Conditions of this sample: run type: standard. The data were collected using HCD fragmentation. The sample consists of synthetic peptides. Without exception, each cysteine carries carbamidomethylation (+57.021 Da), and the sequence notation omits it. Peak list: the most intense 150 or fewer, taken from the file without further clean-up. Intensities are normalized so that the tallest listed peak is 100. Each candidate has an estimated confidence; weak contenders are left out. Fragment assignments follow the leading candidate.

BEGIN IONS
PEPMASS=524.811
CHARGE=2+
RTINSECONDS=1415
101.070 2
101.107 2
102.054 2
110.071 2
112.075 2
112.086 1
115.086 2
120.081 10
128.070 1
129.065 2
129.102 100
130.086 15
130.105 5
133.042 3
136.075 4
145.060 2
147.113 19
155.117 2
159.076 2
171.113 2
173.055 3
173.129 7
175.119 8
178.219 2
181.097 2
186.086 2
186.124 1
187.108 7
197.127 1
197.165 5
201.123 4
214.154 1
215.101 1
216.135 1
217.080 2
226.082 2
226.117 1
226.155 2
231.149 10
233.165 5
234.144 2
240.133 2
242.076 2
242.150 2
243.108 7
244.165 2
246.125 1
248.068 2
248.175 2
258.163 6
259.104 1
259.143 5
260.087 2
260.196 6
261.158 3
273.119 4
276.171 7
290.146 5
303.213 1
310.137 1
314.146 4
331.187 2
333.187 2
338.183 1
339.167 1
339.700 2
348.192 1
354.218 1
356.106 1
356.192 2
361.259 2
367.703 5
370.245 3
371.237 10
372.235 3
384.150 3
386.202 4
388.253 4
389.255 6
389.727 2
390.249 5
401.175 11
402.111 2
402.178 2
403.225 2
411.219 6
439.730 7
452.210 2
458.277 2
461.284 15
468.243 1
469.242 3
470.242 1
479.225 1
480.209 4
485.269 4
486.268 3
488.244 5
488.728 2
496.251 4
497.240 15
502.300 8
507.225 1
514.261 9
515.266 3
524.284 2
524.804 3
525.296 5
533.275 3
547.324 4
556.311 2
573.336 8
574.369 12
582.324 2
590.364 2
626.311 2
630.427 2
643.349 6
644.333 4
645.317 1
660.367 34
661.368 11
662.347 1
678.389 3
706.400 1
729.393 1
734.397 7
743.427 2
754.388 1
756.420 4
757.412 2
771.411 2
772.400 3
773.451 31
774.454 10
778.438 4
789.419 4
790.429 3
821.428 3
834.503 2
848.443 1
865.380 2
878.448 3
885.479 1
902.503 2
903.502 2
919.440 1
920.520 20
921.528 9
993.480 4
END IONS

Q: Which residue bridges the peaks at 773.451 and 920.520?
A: The gap is 147.069, which matches phenylalanine (F), residue mass 147.068.

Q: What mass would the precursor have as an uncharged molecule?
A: It comes to 1047.607 Da, via (m/z − 1.00728) × 2.

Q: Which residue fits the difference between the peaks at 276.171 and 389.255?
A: The residue matching the gap of 113.084 is leucine or isoleucine (L/I), residue mass 113.084.

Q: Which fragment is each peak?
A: 147.113 y(1) +K | 260.196 y(2) +L | 388.253 y(3) +Q | 502.300 y(4) +N | 573.336 y(5) +A | 660.367 y(6) +S | 773.451 y(7) +I | 920.520 y(8) +F | 276.171 b(2) +KF | 389.255 b(3) +I | 547.324 b(5) +SA | 331.187 b(6)++ +N | 789.419 b(7) +Q | 902.503 b(8) +L | 129.102 y(1)-H2O | 130.086 y(1)-NH3 | 370.245 y(3)-H2O | 485.269 y(4)-NH3 | 556.311 y(5)-NH3 | 756.420 y(7)-NH3 | 903.502 y(8)-NH3 | 258.163 b(2)-H2O | 259.143 b(2)-NH3 | 458.277 b(4)-H2O | 771.411 b(7)-H2O | 772.400 b(7)-NH3 | 885.479 b(8)-NH3 | 101.107 a(1) | 248.175 a(2) | 361.259 a(3) | 273.119 int. SAN | 314.146 int. ANQ | 348.192 int. FIS | 356.192 int. NQL | 386.202 int. ISAN | 401.175 int. SANQ | 101.070 immonium Q | 120.081 immonium F | 130.105 y(1)-H2O iso1 | 402.178 int. SANQ iso1 | 486.268 y(4)-NH3 iso1 | 661.368 y(6) iso1 | 774.454 y(7) iso1 | 790.429 b(7) iso1 | 921.528 y(8) iso1

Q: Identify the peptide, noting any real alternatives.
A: KFISANQLK
How sure: almost certain